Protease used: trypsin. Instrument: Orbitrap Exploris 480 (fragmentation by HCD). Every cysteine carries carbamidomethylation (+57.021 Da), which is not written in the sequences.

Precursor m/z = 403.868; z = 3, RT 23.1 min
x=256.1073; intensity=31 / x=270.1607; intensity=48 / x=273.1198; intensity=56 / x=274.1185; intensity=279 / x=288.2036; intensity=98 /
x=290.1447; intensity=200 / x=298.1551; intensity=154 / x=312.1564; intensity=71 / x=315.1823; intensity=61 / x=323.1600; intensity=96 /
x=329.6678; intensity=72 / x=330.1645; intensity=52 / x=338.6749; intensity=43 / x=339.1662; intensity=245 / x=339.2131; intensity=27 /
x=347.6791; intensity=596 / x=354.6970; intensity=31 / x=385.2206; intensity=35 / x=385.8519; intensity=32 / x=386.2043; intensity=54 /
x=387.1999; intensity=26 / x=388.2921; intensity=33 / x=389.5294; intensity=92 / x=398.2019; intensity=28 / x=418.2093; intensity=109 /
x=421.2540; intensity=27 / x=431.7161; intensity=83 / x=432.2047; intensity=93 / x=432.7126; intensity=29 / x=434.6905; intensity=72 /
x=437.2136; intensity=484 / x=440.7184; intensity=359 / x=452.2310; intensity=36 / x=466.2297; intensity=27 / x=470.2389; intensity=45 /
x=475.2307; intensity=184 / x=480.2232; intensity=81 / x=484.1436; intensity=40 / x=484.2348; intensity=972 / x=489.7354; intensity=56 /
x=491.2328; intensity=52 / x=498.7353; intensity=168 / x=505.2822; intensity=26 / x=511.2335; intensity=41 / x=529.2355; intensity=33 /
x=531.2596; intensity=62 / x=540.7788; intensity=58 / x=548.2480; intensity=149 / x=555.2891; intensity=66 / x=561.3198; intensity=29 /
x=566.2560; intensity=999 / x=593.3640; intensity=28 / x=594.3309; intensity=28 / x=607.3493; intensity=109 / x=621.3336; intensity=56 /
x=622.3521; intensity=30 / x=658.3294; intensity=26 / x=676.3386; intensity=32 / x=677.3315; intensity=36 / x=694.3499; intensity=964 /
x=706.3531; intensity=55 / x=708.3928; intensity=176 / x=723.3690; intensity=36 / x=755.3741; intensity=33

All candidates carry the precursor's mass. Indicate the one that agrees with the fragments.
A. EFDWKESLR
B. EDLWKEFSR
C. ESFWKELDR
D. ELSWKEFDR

Answer: D (ELSWKEFDR). Matched b and y ions per candidate: 2 for A, 1 for B, 2 for C and 9 for D.

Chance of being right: 0.99
Peak identities:
internal SW-H2O	256.1073
y2-NH3	273.1198
internal SW	274.1185
y2	290.1447
b3-H2O	312.1564
internal WK	315.1823
y7 3+	323.1600
b3	330.1645
y5-H2O 2+	338.6749
y5-NH3 2+	339.1662
y5 2+	347.6791
internal LSW	387.1999
y6-H2O 2+	431.7161
y6-NH3 2+	432.2047
y3	437.2136
y6 2+	440.7184
y7-H2O 2+	475.2307
y7 2+	484.2348
y8 2+	540.7788
y4-H2O	548.2480
y4	566.2560
y5-H2O	676.3386
y5	694.3499
b6-H2O	755.3741